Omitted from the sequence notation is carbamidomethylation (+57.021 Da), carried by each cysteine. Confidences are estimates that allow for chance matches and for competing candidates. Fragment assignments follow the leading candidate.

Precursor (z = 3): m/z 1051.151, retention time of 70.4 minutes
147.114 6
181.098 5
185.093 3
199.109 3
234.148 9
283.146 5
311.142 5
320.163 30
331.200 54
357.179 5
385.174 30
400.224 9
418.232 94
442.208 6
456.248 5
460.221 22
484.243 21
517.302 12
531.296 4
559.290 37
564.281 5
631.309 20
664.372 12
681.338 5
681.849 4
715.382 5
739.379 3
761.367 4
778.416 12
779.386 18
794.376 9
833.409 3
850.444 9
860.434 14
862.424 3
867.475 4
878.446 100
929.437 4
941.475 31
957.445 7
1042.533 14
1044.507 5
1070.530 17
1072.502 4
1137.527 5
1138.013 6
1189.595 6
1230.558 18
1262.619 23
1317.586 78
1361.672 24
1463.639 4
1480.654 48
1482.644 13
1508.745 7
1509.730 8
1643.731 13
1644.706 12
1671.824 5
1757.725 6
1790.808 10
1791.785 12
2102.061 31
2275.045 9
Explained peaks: b7 = 878.45; y4 = 418.23; y11 = 1317.59; y3 = 331.20; y12 = 1480.65; internal-PFSQV = 559.29; y8 = 941.48; internal-PTGE = 385.17; b2 = 320.16; b12 = 1361.67; b11 = 1262.62; internal-PFSQ = 460.22; internal-PTGEV = 484.24; internal-PTGEVF = 631.31; b6 = 779.39; y10 = 1230.56; y9 = 1070.53; b7-H2O = 860.43; y13 = 1643.73; y6 = 664.37; y7 = 778.42; y5 = 517.30; y14 = 1790.81; y4-H2O = 400.22; y2 = 234.15; b13 = 1508.75; y1 = 147.11; b14 = 1671.82; b12(2+) = 681.34; internal-PT-H2O = 181.10; y19(2+) = 1137.53; internal-FY = 311.14; b4 = 564.28; internal-FY-CO = 283.15; y12-NH3 = 1463.64; b6-H2O = 761.37; internal-PT = 199.11; internal-SP = 185.09
What it could be: {"YK[Formyl]PFSQVPTGEVFYYSCEYNFVSPSK": "toss-up", "[Formyl]-YKPFSQVPTGEVFYYSCEYNFVSPSK": "long shot"}
The site of the modification is ambiguous.

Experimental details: Sample organism: Homo sapiens. Experimental condition: material: laser-microdissected glomeruli (FFPE kidney biopsy); clinical group: C3 glomerulonephritis. The proteins had been digested by trypsin.